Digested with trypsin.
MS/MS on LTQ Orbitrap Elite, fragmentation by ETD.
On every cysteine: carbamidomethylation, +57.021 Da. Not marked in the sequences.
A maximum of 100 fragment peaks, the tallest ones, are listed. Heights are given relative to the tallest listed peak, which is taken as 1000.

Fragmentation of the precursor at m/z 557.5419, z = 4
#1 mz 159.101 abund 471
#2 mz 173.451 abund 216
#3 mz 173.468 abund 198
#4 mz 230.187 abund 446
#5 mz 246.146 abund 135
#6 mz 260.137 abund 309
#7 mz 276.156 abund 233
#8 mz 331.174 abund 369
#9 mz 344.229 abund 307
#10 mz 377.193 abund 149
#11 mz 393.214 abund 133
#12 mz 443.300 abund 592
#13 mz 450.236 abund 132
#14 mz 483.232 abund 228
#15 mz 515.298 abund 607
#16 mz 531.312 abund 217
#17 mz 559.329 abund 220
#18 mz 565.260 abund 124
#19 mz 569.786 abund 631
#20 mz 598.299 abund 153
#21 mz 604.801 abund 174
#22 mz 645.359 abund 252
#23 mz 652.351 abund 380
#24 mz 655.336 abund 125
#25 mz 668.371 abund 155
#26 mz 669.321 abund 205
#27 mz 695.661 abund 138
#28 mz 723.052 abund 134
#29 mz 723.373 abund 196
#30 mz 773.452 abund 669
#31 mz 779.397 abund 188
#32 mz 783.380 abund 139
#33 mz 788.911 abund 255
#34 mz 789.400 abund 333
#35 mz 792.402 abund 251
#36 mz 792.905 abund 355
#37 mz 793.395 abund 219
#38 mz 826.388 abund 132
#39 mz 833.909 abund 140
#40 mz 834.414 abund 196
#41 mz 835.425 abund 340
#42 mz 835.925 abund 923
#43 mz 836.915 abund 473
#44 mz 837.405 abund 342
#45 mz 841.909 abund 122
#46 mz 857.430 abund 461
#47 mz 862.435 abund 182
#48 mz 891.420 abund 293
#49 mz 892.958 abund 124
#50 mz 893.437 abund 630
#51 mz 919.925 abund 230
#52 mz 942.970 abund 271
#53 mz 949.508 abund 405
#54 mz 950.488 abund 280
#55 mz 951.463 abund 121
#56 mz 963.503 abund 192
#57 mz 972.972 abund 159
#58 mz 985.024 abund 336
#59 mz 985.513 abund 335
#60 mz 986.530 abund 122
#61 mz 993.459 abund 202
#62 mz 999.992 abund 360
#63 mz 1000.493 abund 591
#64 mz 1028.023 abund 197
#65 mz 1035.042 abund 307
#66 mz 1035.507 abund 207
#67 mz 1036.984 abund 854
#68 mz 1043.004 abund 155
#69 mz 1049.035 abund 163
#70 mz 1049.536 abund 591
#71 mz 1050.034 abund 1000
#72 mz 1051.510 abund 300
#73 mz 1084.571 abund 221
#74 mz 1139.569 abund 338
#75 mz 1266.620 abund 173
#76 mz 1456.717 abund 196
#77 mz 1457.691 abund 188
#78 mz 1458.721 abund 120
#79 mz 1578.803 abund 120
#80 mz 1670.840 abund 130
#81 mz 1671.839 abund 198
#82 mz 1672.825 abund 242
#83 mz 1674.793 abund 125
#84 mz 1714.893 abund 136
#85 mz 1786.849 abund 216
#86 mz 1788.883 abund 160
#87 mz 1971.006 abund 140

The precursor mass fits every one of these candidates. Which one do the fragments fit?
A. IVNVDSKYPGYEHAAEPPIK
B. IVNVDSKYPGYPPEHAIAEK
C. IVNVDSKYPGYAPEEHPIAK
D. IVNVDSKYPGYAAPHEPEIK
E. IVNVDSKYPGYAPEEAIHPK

B, which is IVNVDSKYPGYPPEHAIAEK. Matches among the c and z ions: 14 for A, 23 for B, 14 for C, 14 for D and 14 for E.

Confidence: 99%
Interpreted peaks:
y2 276.16
y5 531.31
y6 668.37
z2 260.14
z3 331.17
z5 515.30
z6 652.35
z10++ 569.79
z11++ 598.30
z14++ 792.40
z15 1670.84
z15++ 835.93
z16++ 893.44
z17++ 942.97
z18++ 999.99
c2 230.19
c3 344.23
c4 443.30
c6 645.36
c7 773.45
c14++ 788.91
c15++ 857.43
c16++ 892.96
c17++ 949.51
c18++ 985.02
c19++ 1049.54
z13+H 1456.72
z15+H 1671.84
z14++ isotope 792.91
z18++ isotope 1000.49
c19++ isotope 1050.03